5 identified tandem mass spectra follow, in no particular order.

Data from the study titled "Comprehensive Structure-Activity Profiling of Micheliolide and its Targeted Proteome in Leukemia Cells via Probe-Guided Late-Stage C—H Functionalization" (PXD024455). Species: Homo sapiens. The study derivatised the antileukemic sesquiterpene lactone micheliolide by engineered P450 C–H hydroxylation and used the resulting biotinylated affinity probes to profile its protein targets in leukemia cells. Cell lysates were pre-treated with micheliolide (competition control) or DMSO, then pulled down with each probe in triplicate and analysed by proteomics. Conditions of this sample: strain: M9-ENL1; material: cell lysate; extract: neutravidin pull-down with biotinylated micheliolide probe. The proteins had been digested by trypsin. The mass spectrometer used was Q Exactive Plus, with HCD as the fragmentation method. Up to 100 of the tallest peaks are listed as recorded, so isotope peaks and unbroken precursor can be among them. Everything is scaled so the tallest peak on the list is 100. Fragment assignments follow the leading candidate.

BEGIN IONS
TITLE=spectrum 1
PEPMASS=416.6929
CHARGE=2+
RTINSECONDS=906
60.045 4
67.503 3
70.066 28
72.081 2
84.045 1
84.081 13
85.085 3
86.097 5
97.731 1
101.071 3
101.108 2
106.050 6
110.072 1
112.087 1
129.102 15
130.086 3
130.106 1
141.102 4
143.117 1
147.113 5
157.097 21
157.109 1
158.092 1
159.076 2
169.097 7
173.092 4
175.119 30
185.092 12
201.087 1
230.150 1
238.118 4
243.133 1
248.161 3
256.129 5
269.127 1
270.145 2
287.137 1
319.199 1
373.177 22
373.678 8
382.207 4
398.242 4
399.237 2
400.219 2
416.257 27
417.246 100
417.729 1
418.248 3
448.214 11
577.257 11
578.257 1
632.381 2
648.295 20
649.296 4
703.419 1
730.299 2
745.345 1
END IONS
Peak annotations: 175.119 [y1], 448.214 [y4], 577.257 [y5], 648.295 [y6], 745.345 [y7], 373.177 [y7++], 185.092 [b2], 256.129 [b3], 157.109 [y1-H2O], 158.092 [y1-NH3], 287.137 [y2-NH3], 238.118 [b3-H2O], 60.045 [a1], 157.097 [a2], 141.102 [int PA-CO], 169.097 [int PA], 173.092 [int AE-CO], 201.087 [int AE], 70.066 [immonium P], 84.045 [immonium E-H2O], 112.087 [immonium R-NH3], 373.678 [y7++ 13C], 578.257 [y5 13C], 649.296 [y6 13C]
Candidate: SPAEGSER [confident]
Taxon: Homo sapiens

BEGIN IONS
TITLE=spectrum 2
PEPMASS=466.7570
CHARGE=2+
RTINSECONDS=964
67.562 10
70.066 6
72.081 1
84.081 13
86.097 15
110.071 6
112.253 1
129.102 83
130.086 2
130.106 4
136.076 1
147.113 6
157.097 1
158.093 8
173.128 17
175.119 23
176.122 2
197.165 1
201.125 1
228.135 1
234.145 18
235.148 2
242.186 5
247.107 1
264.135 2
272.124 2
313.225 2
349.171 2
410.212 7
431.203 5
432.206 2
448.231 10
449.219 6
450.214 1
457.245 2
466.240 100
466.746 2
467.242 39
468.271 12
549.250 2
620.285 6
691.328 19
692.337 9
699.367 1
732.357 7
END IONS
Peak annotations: 147.113 [y1], 234.145 [y2], 349.171 [y3], 549.250 [y5], 620.285 [y6], 691.328 [y7], 410.212 [y8++], 242.186 [b2], 313.225 [b3], 699.367 [b7], 129.102 [y1-H2O], 130.086 [y1-NH3], 272.124 [int AAE], 84.081 [immonium K-NH3], 86.097 [immonium L/I], 130.106 [y1-H2O 13C], 235.148 [y2 13C], 692.337 [y7 13C]
Candidate: LKAAEADSK [confident]
Taxon: Homo sapiens

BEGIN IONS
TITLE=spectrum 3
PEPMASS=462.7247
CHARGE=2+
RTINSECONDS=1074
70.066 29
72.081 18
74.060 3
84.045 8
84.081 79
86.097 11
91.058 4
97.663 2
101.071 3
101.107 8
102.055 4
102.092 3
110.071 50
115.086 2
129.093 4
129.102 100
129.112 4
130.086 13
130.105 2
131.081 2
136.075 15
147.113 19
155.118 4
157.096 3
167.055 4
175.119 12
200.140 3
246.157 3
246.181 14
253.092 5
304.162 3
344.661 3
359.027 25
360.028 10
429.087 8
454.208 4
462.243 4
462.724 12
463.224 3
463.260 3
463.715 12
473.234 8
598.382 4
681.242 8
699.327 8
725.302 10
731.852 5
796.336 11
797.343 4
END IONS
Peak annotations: 175.119 [y1], 304.162 [y2], 725.302 [y5], 796.336 [y6], 200.140 [b2], 101.107 [a1], 454.208 [precursor-NH3++], 462.724 [precursor++], 84.045 [immonium E-H2O], 84.081 [immonium K-NH3], 102.055 [immonium E], 129.112 [immonium R], 136.075 [immonium Y], 463.224 [precursor++ 13C], 797.343 [y6 13C]
Candidate: KAEYEER [probable]

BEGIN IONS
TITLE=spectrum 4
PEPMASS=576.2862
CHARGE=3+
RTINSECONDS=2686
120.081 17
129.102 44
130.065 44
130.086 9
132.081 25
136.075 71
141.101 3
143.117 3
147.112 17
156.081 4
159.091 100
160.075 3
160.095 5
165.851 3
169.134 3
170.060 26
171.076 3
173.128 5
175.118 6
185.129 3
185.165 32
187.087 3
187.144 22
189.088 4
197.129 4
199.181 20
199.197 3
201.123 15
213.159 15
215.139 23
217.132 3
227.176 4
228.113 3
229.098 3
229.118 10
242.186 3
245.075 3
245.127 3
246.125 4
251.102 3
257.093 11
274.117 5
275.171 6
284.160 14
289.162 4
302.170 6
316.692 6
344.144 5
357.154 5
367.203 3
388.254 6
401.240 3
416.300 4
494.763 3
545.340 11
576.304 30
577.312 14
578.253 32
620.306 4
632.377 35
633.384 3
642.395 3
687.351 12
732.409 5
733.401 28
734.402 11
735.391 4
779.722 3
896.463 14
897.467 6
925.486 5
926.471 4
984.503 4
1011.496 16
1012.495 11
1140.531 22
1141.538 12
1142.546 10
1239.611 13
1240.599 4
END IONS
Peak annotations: 147.112 [y1], 416.300 [y3], 545.340 [y4], 733.401 [y6], 367.203 [y6++], 896.463 [y7], 1011.496 [y8], 1140.531 [y9], 1239.611 [y10], 620.306 [y10++], 274.117 [b2], 129.102 [y1-H2O], 130.086 [y1-NH3], 357.154 [b3-H2O], 246.125 [a2], 284.160 [int STL-H2O], 302.170 [int STL], 344.144 [int VED], 401.240 [int STLV], 136.075 [immonium Y], 159.091 [immonium W], 160.095 [immonium W 13C], 734.402 [y6 13C], 897.467 [y7 13C], 1012.495 [y8 13C], 1141.538 [y9 13C], 1142.546 [y9 13C2]
Candidate: WSTLVEDYGMELRK [confident]
Taxon: Homo sapiens

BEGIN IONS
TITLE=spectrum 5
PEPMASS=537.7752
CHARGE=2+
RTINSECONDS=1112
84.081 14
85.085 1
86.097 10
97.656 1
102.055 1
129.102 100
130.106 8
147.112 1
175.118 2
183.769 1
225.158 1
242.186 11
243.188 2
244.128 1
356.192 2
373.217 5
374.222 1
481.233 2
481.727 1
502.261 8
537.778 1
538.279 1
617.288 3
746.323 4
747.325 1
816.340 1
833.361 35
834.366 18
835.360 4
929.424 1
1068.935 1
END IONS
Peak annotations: 175.118 [y1], 373.217 [y3], 502.261 [y4], 617.288 [y5], 746.323 [y6], 833.361 [y7], 481.233 [y8++], 242.186 [b2], 356.192 [y3-NH3], 816.340 [y7-NH3], 225.158 [b2-NH3], 84.081 [immonium K-NH3], 86.097 [immonium L/I], 102.055 [immonium E], 85.085 [immonium K-NH3 13C], 243.188 [b2 13C], 374.222 [y3 13C], 747.325 [y6 13C], 834.366 [y7 13C]
Candidate: LKSEDEPTR [confident]